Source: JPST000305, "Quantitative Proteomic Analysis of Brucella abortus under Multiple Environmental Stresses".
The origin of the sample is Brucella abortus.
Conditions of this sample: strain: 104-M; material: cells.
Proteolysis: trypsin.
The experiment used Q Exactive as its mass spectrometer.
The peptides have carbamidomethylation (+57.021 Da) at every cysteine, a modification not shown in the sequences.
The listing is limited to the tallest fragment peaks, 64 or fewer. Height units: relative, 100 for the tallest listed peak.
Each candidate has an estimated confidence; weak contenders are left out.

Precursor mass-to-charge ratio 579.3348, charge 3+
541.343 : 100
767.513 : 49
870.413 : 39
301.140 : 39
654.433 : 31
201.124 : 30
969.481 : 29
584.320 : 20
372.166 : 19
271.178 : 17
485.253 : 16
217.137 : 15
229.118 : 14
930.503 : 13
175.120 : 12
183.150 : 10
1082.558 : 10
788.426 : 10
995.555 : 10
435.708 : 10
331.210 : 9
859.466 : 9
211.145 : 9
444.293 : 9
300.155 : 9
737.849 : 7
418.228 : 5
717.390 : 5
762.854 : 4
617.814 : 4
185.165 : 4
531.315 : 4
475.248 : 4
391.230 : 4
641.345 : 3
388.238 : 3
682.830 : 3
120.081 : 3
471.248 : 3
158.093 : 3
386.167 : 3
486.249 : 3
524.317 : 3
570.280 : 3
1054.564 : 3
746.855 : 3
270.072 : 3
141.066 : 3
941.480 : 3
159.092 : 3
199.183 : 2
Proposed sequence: YHALVGNDVILPLVGR
Match confidence: 0.99
Elemental formula: C80H130N22O21 | Bonds covered: 11 of 15 | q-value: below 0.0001 | Order not shown by the fragments: Y1-A3, N7-D8, V14-G15
Fragment matches:
ion	m/z
y1-NH3+	158.093
y1+	175.120
int. LP-CO	183.150
int. LP	211.145
y5++	271.178
y3+	331.210
b3+	372.166
int. VGND	386.167
b8++	435.708
y4+	444.293
b4+	485.253
y5-NH3+	524.317
y5+	541.343
b5+	584.320
b6+	641.345
y6+	654.433
y7+	767.513
b8+	870.413
a9+	941.480
b9+	969.481
a10+	1054.564
b10+	1082.558